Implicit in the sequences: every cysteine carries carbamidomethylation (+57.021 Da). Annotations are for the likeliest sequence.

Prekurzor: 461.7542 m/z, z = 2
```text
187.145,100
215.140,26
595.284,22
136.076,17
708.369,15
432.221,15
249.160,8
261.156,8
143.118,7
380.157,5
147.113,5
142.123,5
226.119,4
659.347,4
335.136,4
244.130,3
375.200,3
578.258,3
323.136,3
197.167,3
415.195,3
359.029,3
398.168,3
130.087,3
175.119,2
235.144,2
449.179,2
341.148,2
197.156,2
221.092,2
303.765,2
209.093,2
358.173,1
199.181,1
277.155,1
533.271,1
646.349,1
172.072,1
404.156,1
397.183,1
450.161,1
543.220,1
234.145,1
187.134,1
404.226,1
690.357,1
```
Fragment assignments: y(1)-NH3 at 130.087 | imm. Y at 136.076 | y(1) at 147.113 | internal-GN at 172.072 | a(2) at 187.145 | b(2) at 215.140 | internal-YG at 221.092 | y(2)-NH3 at 244.130 | internal-IY-CO at 249.160 | y(2) at 261.156 | internal-IY at 277.155 | internal-YGN at 335.136 | y(3)-NH3 at 358.173 | y(3) at 375.200 | y(4)-NH3 at 415.195 | y(4) at 432.221 | internal-YGNN at 449.179 | y(5)-NH3 at 578.258 | y(5) at 595.284 | y(6) at 708.369
Rank 1: TLIYGNNK
Estimated probability: 99%
Calculated monoisotopic mass: 921.4920 Da
Matched intensity: 80%
Residues whose order the peaks leave open: T1-L2

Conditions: The sample comes from Equus caballus. The enzyme used for digestion was trypsin. Source instrument: Q Exactive HF.